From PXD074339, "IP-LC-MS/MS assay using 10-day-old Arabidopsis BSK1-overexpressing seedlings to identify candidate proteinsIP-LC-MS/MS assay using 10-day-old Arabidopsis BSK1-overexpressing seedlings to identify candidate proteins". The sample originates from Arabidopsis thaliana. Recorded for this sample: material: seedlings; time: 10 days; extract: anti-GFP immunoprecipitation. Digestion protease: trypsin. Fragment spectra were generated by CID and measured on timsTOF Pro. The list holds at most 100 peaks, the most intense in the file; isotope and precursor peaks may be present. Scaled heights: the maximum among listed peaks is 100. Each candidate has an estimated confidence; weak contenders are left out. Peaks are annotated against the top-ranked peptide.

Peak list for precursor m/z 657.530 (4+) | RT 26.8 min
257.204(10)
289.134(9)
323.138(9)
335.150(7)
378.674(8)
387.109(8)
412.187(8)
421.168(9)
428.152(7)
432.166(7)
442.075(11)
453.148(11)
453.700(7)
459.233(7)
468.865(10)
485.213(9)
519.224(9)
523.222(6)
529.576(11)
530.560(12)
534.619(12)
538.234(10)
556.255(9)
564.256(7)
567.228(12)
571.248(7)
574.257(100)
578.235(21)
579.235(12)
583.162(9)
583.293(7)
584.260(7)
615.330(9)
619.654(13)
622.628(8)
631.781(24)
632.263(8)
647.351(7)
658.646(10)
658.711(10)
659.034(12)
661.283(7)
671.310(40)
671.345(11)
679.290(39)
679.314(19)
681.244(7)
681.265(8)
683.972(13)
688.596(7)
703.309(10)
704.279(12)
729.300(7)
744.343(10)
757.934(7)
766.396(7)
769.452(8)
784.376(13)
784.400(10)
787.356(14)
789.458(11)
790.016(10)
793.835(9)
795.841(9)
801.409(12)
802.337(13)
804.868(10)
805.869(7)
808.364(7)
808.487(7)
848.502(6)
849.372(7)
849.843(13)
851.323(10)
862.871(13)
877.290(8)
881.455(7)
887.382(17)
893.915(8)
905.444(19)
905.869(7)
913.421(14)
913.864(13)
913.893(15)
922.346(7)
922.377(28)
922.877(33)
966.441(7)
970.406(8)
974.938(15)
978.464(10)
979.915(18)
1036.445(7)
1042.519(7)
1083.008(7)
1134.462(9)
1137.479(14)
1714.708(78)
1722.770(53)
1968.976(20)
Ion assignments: 335.150 = y2, 578.235 = y4, 679.290 = y5, 1134.462 = y9, 631.781 = y10^2, 1714.708 = y13, 922.377 = y14^2, 459.233 = b5, 574.257 = b6, 671.310 = b7, 784.376 = b8, 913.421 = b9, 804.868 = b14^2, 1722.770 = b15, 974.938 = b17^2, 683.972 = b18^3, 661.283 = y5-18, 887.382 = y7-18, 913.864 = y14-17^2, 970.406 = y15-17^2, 766.396 = b8-18, 795.841 = b14-18^2, 453.148 = internal EYC(+57.02), 567.228 = internal YC(+57.02)KD, 579.235 = y4 M+1, 922.877 = y14^2 M+1
Likeliest peptide: KADGSDPLEEYC(+57.02)KDNPETNEC(+57.02)R
Reliability: high
Could also be: n/a
Share of listed intensity explained: 46% | Bond coverage: 12 of 21 | Residues the ladder does not order: K1-S5, E10-C12, P16-E17, N19-E20, C21-R22